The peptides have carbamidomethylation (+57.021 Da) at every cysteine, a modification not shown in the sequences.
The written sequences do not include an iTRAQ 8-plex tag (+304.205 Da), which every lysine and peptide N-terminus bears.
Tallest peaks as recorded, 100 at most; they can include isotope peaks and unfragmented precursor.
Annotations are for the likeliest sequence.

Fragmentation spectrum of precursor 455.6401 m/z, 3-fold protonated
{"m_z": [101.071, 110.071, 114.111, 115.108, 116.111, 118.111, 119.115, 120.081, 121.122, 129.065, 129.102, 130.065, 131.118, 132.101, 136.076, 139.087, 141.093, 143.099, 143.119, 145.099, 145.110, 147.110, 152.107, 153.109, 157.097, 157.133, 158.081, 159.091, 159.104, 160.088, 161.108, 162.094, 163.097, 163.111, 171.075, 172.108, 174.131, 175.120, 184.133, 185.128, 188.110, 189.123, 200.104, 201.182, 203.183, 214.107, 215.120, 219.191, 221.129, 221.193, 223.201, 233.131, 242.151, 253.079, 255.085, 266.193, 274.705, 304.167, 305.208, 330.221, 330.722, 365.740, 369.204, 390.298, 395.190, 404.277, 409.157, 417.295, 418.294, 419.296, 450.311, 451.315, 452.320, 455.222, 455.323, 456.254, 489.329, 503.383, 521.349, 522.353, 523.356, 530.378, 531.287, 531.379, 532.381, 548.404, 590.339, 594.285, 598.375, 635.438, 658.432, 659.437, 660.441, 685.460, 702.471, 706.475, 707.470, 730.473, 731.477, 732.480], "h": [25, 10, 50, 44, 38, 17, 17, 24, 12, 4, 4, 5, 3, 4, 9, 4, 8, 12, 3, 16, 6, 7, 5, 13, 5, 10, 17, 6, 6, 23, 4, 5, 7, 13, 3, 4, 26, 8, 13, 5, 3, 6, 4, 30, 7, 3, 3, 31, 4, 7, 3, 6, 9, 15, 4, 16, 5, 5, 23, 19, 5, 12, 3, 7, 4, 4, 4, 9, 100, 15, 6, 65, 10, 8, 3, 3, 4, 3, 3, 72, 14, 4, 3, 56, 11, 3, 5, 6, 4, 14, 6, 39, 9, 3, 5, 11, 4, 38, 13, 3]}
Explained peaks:
mz,ion
451.315,y(1) +K
522.353,y(2) +A
635.438,y(3) +I
706.475,y(4) +A
418.294,b(1) +L
531.379,b(2) +I
659.437,b(3) +Q
730.473,b(4) +A
390.298,a(1)
503.383,a(2)
101.071,Q immonium
305.208,tag ion
114.111,reporter
115.108,reporter
116.111,reporter
118.111,reporter
119.115,reporter
121.122,reporter
419.296,b(1) isotope
452.320,y(1) isotope
523.356,y(2) isotope
532.381,b(2) isotope
660.441,b(3) isotope
731.477,b(4) isotope
732.480,b(4) 2nd isotope
Top candidate: LIQAIAK
ID confidence: 95%
Could also be: none found
PTMs: only the fixed ones | Error: -2.0 ppm | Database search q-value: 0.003

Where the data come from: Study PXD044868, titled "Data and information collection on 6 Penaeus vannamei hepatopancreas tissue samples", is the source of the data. Sample species: Penaeus vannamei. The sample: material: hepatopancreas; treatment: white spot syndrome virus infection; time: 12 h post infection. The sample was digested using trypsin. What were the spectra measured on? Q Exactive HF.